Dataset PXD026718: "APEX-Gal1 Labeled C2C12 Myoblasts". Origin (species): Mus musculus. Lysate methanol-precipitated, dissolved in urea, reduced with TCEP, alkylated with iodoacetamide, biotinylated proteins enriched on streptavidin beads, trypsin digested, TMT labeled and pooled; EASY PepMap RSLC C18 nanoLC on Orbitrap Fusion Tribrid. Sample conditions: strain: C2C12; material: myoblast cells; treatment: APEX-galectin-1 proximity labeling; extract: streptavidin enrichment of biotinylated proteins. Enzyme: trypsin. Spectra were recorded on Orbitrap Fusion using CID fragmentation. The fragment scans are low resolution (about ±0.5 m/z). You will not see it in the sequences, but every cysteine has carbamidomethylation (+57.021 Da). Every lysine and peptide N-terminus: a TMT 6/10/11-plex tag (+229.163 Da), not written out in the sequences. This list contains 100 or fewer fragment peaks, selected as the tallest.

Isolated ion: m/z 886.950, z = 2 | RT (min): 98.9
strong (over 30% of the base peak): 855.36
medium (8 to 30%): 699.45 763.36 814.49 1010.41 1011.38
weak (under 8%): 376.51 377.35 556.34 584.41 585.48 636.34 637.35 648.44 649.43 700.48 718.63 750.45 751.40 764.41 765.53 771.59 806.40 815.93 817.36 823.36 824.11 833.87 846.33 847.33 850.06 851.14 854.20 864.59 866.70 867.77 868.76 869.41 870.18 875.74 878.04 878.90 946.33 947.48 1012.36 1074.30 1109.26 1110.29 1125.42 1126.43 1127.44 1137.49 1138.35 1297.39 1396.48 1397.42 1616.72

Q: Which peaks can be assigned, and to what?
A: 636.34: y3 +PYK, 1010.41: y6 +PYN, 1125.42: y7 +D, 648.44: b4, 763.36: b5 +D, 878.04: precursor-H2O++, 637.35: y3 iso1, 649.43: b4 iso1, 764.41: b5 iso1, 1011.38: y6 iso1, 1126.43: y7 iso1

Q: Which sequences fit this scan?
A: M(+15.99)VGDDPYNPYK
Probability: 99%

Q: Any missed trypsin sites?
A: It has none.